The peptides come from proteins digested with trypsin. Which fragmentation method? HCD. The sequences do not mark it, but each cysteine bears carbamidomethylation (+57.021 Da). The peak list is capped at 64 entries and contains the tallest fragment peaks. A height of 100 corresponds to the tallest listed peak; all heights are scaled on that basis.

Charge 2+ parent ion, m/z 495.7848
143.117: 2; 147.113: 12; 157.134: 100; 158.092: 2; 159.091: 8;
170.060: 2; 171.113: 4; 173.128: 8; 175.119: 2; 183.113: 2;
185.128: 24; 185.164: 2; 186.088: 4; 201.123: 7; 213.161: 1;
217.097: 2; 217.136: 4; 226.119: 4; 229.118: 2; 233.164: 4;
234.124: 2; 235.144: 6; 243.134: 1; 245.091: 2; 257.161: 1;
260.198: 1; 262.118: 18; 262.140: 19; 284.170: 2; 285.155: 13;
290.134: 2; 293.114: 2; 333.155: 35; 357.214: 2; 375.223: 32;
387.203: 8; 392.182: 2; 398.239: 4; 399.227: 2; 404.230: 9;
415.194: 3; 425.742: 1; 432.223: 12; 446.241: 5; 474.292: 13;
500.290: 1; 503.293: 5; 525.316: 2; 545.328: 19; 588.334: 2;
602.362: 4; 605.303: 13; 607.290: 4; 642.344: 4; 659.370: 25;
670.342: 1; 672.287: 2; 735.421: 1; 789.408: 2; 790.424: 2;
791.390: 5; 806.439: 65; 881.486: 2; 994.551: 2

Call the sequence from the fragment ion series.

The precursor m/z of 495.7848 at charge 2+ translates to a neutral mass of 989.555 Da.

The y series is read from the C-terminus and starts from water plus a proton (19.018):
y1 147.113: +128.095 = K
y2 262.140: +115.027 = D
y3 375.223: +113.083 = L/I
y4 474.292: +99.069 = V
y5 545.328: +71.036 = A
y6 659.370: +114.042 = N
y7 806.439: +147.069 = F
The gap from the last y ion to the whole peptide (MH+) is 184.12, which corresponds to maybe A + L/I; order not shown

b series, read from the N-terminus, beginning at a proton (1.007):
b2 185.128: +184.121 = maybe A + L/I; order not shown
b4 446.241: +261.113 = maybe F + N; order not shown

Result: [184.121]FNAVLDK, incomplete where a mass is shown. Leu and Ile weigh the same, so both are written L.

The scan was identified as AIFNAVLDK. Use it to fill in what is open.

AI accounts for the 184.121 gap (calc. 184.121).
The peptide's calculated mass is 989.555 Da.

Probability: 99%
Fragment assignments: 143.117 = internal AV-28 | 147.113 = y(1) | 157.134 = a(2) | 158.092 = internal NA-28 | 171.113 = internal AV | 185.128 = b(2) | 185.164 = internal VL-28 | 186.088 = internal NA | 201.123 = internal LD-28 | 213.161 = internal VL | 229.118 = internal LD | 234.124 = internal FN-28 | 262.118 = internal FN | 262.140 = y(2) | 285.155 = internal NAV | 333.155 = internal FNA | 357.214 = y(3)-18 | 375.223 = y(3) | 398.239 = internal NAVL | 432.223 = internal FNAV | 446.241 = b(4) | 474.292 = y(4) | 545.328 = y(5) | 642.344 = y(6)-17 | 659.370 = y(6) | 789.408 = y(7)-17 | 806.439 = y(7)